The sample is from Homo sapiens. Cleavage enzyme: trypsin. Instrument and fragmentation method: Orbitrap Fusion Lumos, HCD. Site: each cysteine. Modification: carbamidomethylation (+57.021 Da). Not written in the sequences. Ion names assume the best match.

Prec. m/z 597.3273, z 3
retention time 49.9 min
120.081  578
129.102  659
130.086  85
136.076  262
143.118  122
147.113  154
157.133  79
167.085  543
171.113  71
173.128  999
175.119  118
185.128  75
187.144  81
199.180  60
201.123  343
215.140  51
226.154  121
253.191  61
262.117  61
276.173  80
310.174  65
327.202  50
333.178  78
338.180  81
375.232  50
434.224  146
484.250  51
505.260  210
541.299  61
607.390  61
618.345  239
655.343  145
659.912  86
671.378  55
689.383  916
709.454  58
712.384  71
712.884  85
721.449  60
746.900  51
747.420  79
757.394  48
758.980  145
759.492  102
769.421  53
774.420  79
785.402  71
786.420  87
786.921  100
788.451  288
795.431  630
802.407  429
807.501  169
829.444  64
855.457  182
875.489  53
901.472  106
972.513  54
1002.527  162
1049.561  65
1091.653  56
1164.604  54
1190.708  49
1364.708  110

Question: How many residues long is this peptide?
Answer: Its length is 17 residues.

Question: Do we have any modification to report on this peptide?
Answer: None to report.

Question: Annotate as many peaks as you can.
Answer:
  173.128 a2
  689.383 y7
  129.102 y1-H2O
  795.431 y15^2
  120.081 Imm-F
  201.123 b2
  788.451 y8
  618.345 y6
  505.260 y5
  855.457 b8
  1002.527 b9
  147.113 y1
  434.224 y4
  655.343 int(PKTVDN)
  143.118 int(VA-CO)
  226.154 int(PK)
  1364.708 y13
  786.921 y15-NH3^2
  786.420 y15-H2O^2
  130.086 y1-NH3
  157.133 int(AL-CO)
  333.178 y3
  185.128 int(AL)
  171.113 int(VA)
  1049.561 y10
  541.299 int(PKTVD)
  262.117 int(NF)
  671.378 y7-H2O
  746.900 y14^2
  327.202 int(PKT)

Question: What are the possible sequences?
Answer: TVPKTVDNFVALATGEK (0.99)

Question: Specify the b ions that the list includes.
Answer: b2, b8 and b9.

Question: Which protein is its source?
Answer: Peptidyl-prolyl cis-trans isomerase B (PPIB, P23284), residues 68 to 84.

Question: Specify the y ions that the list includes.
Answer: y1, y3, y4, y5, y6, y7, y8, y10, y13, y14 and y15.

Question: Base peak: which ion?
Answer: m/z 173.128 is assigned as a2, that is, the first 2 residues (TV), charge 1+, minus CO.